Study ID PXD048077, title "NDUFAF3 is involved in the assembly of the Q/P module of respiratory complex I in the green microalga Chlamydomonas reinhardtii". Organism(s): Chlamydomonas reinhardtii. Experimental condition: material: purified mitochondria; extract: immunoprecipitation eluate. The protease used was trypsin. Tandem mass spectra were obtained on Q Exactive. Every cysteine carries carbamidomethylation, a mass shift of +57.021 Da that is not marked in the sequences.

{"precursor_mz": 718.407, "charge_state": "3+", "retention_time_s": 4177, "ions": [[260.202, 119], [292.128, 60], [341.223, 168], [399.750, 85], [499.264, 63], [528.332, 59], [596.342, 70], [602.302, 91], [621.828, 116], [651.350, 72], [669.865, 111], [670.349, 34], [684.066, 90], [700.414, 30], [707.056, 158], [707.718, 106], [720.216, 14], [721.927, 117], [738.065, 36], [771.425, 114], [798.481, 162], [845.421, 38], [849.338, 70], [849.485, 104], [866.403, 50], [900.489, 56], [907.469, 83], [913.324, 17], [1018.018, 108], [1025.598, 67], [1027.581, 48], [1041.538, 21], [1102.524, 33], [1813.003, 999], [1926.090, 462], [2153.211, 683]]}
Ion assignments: none
Top candidate: no confident match
Observed mass: 2152.199 Da